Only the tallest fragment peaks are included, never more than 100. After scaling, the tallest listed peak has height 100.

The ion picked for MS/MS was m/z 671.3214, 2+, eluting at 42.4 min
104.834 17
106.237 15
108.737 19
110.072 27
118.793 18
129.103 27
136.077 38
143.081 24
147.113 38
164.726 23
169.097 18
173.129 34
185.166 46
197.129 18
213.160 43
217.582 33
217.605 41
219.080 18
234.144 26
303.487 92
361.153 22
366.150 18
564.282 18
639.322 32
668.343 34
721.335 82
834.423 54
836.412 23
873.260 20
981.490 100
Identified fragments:
| m/z | ion |
|---|---|
| 147.113 | y1 +K |
| 234.144 | y2 +S |
| 721.335 | y7 |
| 834.423 | y8 +L |
| 981.490 | y9 +F |
| 143.081 | b2 +AA |
| 361.153 | b4 +AM[Oxidation] |
| 129.103 | y1-H2O |
| 639.322 | prec-CH4SO 2+ |
| 366.150 | internal AM[Oxidation]F |
Shortlist:
- AAAM[Oxidation]FLSVDADSK	99%
Modified residues: oxidation on M4
Formula: C57H92N14O21S
Mass error: +0.0 ppm
Bonds covered: 6 of 12
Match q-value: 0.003
Specificity: one end was not made by the enzyme
Order not fixed by the main ion series: A3-M4, S7-D11

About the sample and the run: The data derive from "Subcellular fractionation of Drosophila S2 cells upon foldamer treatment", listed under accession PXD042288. The sample was sourced from Drosophila melanogaster. Conditions of this sample: material: cultured cells; medium: Schneider's Drosophila medium; time: 48 h. The digesting enzyme was trypsin. Which instrument and fragmentation? Q Exactive HF and HCD.